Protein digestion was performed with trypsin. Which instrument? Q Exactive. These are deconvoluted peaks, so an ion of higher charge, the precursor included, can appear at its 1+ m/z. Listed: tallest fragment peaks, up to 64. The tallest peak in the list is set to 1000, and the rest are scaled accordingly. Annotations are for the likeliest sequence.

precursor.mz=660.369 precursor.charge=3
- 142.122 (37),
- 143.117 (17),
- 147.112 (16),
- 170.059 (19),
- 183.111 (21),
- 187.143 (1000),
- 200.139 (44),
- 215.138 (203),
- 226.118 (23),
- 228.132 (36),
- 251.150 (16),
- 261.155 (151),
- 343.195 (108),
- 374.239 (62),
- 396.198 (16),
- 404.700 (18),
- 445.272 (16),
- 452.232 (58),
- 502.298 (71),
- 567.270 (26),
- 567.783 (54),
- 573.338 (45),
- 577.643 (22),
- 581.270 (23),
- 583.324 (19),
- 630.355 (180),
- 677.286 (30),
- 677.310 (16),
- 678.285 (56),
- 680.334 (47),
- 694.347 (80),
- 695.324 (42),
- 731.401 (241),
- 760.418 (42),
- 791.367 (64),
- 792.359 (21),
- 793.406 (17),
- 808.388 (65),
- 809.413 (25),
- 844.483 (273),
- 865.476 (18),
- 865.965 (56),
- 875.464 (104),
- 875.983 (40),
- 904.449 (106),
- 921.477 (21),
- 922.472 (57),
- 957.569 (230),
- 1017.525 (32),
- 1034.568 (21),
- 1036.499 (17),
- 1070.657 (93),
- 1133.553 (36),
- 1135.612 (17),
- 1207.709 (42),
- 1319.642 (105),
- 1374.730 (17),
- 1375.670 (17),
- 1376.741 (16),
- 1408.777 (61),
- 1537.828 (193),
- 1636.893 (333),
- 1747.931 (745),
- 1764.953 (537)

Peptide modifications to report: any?
No, nothing to report.

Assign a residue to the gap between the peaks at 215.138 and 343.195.
The interval measures 128.057 and matches glutamine (Q), residue mass 128.059.

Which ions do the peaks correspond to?
| m/z | ion |
|---|---|
| 147.112 | y1 |
| 187.143 | a2 |
| 200.139 | int(QV-CO) |
| 215.138 | b2 |
| 228.132 | int(QV) |
| 251.150 | int(HL) |
| 261.155 | y2 |
| 343.195 | b3 |
| 374.239 | y3 |
| 445.272 | y4 |
| 502.298 | y5 |
| 573.338 | y6 |
| 630.355 | y7 |
| 731.401 | y8 |
| 760.418 | y15-H2O 2+ |
| 844.483 | y9 |
| 957.569 | y10 |
| 1070.657 | y11 |
| 1135.612 | b10 |
| 1207.709 | y12 |
| 1408.777 | y14 |
| 1537.828 | y15 |
| 1636.893 | y16 |
| 1747.931 | y17-NH3 |
| 1764.953 | y17 |

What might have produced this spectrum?
TIQVENSHLILTGAGALNK
How sure: very high, 99%

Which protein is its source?
Acetyl-CoA carboxylase 1 (ACACA, Q13085), residues 1838 to 1856.

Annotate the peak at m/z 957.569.
Identity of m/z 957.569: y10 - the last 10 residues (ILTGAGALNK), charge 1+.

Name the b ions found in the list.
b2, b3 and b10.